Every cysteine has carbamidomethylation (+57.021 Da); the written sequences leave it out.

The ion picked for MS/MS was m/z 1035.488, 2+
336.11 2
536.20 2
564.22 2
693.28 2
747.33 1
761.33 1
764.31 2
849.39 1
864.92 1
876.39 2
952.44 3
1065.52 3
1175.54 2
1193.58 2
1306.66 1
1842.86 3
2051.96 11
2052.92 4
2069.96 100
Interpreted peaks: 952.44: y8 | 1065.52: y9 +L | 1193.58: y10 +Q | 1306.66: y11 +L | 564.22: b5 | 693.28: b6 +E | 764.31: b7 +A | 1175.54: b11 | 2069.96: prec
Possible sequences:
* EVDGYEALQLGFDDKNEK (confidence 0.90)
PTMs: none
Calculated mass: 2068.9589 Da
Cleavages seen: 7 of 17
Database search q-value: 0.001
Protein match: Large ribosomal subunit protein uL3 (rplC, A5FMY1)
Location: 41-58
Cleavage: one end was not made by the enzyme

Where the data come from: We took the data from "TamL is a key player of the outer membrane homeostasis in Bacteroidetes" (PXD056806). The sample was prepared from Flavobacterium johnsoniae. Sample conditions: medium: CYE medium. enzyme=trypsin. Spectrometer: timsTOF Pro.